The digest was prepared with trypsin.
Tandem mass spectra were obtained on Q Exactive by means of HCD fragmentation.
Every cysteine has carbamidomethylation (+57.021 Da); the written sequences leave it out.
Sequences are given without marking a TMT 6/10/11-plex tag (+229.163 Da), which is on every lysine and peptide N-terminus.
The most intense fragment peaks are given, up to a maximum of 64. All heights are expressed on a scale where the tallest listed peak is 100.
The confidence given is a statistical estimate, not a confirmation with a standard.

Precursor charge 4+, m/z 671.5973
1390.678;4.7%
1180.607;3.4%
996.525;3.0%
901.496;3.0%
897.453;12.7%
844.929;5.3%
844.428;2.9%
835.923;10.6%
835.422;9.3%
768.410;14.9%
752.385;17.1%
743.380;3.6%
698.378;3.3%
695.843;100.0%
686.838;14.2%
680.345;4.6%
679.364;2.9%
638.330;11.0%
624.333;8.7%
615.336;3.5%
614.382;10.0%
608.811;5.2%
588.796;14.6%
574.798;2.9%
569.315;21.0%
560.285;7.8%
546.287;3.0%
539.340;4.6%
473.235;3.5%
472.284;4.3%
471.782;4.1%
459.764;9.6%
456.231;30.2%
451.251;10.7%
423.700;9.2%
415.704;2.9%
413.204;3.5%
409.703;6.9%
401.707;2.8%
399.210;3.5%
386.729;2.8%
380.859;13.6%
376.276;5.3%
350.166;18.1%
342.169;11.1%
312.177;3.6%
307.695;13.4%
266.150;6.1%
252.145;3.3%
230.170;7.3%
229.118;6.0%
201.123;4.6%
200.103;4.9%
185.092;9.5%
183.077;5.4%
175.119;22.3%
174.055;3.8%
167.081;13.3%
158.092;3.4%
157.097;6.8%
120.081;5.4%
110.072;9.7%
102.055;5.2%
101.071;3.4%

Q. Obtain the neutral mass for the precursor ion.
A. The m/z less the proton mass (1.00728), all multiplied by 4, is 2682.360 Da.

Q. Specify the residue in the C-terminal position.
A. It is arginine (R).

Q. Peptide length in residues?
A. A total of 22 residues.

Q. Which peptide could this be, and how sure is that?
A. RIDSAEW(+31.99)GVDLPSVEAQLGSHR (high)

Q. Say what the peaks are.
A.
imm. Q	101.071
imm. E	102.055
imm. H	110.072
internal GV	157.097
y1-NH3	158.092
internal PS-H2O	167.081
y1	175.119
internal PS	185.092
internal AQ	200.103
internal ID-CO	201.123
internal ID	229.118
tag ion	230.170
b3++	307.695
y2	312.177
b5++	386.729
y3	399.210
internal DLPS	413.204
b6++	451.251
y4	456.231
b7++	560.285
y5	569.315
b8++	588.796
b3	614.382
b9++	638.330
y6-H2O	679.364
y6-NH3	680.345
b10-H2O++	686.838
b10++	695.843
b11-H2O++	743.380
b11++	752.385
y7	768.410
b13-H2O++	835.422
b13-H2O++ isotope	835.923
b13++	844.428
b13++ isotope	844.929
y8	897.453
b6	901.496
y9	996.525
y11	1180.607
b10	1390.678

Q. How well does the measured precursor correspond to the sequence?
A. Theoretical m/z = 671.5964, thus error = +1.4 ppm.

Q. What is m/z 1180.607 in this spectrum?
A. Ion: y11. m/z: 1180.607. Corresponds to the last 11 residues (PSVEAQLGSHR), charge 1+.

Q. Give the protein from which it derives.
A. Plectin (Plec, Q9QXS1), residues 683 to 704.

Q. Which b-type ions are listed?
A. b3, b5, b6, b7, b8, b9, b10, b11 and b13.